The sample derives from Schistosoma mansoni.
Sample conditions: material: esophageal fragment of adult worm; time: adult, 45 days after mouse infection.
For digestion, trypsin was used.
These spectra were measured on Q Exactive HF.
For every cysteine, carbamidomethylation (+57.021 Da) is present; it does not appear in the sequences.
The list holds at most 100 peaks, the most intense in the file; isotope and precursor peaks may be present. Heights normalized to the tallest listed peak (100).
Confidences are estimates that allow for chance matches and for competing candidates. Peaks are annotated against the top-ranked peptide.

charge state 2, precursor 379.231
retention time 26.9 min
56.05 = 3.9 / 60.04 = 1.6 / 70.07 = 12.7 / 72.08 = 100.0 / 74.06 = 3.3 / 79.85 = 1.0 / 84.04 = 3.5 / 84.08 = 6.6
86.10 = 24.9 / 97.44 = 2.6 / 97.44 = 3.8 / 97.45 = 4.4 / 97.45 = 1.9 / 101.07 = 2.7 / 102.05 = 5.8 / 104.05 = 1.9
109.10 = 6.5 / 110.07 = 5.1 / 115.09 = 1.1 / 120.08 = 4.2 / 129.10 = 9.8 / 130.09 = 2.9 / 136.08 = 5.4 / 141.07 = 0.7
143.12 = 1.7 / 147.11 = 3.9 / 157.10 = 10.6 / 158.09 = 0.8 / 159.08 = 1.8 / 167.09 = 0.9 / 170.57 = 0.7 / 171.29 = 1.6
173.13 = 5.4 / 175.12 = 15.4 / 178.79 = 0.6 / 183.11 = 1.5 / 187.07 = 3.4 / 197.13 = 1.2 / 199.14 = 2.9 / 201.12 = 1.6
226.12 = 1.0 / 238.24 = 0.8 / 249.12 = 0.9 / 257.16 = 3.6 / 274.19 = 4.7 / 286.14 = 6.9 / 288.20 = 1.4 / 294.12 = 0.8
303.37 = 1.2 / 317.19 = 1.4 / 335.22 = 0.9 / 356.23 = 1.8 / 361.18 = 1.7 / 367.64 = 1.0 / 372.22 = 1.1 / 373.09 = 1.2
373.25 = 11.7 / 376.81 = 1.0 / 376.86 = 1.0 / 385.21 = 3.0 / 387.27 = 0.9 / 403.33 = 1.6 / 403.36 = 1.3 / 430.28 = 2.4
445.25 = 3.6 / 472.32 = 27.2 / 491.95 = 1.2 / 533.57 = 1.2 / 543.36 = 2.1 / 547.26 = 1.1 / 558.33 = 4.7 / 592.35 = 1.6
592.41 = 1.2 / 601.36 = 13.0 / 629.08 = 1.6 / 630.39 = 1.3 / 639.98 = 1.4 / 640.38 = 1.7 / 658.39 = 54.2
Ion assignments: 175.12 [y1 +R] | 274.19 [y2 +V] | 373.25 [y3 +V] | 472.32 [y4 +V] | 601.36 [y5 +E] | 658.39 [y6 +G] | 157.10 [b2 +VG] | 286.14 [b3 +E] | 385.21 [b4 +V] | 158.09 [y1-NH3] | 257.16 [y2-NH3] | 356.23 [y3-NH3] | 640.38 [y6-H2O] | 129.10 [a2] | 159.08 [GE-CO internal] | 187.07 [GE internal] | 199.14 [VV internal] | 72.08 [immonium V] | 84.04 [immonium E-H2O] | 102.05 [immonium E]
Assignment: VGEVVVR (99%)
Modifications: none; Molecular formula: C33H60N10O10; Monoisotopic mass: 756.4494 Da; Matched intensity: 64%; Backbone bonds with an ion: 6 of 6; Organism: Schistosoma mansoni; Neutral mass: 756.447 Da